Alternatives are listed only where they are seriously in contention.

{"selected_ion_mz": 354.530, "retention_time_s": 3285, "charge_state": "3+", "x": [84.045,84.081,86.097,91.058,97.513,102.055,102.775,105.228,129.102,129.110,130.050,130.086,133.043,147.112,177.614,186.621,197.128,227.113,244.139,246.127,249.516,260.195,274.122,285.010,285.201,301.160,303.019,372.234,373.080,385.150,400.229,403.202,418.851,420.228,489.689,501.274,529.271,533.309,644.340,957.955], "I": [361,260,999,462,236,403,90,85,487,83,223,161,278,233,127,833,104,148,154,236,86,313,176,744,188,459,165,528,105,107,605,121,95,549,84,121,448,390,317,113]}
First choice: SRGVELC[+57.0215]LK [confident]
Chemical formula: C44H80N14O14S
Monoisotopic mass: 1060.5699 Da
Intensity explained: 66%
Bond coverage: 7 of 8
Neutral mass: 1060.568 Da
Termini: one end was not made by the enzyme
Stretches of unproven order: S1-R2
Peak annotations:
imm(E-H2O): 84.05
imm(K-NH3): 84.08
imm(L/I): 86.10
imm(E): 102.06
y1-H2O+: 129.10
y1-NH3+: 130.09
imm(C(cam)): 133.04
y1+: 147.11
b2-NH3+: 227.11
b2+: 244.14
internal-LC[+57.0215]-CO: 246.13
y2+: 260.20
internal-LC[+57.0215]: 274.12
b3+: 301.16
a4+: 372.23
b4+: 400.23
y3-NH3+: 403.20
y3+: 420.23
a5+: 501.27
b5+: 529.27
y4+: 533.31
y5-H2O+: 644.34

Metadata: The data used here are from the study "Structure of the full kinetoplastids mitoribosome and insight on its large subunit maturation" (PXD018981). Species in the dataset: Leishmania tarentolae and Trypanosoma cruzi cruzi. Cryo-EM study of mitoribosomes purified from the kinetoplastid parasites Leishmania tarentolae and Trypanosoma cruzi. Proteomics of the purified mitoribosome samples identifies their protein composition. The two species are analysed separately, without a treatment comparison. Cleaved with trypsin. What were the spectra measured on? Q Exactive.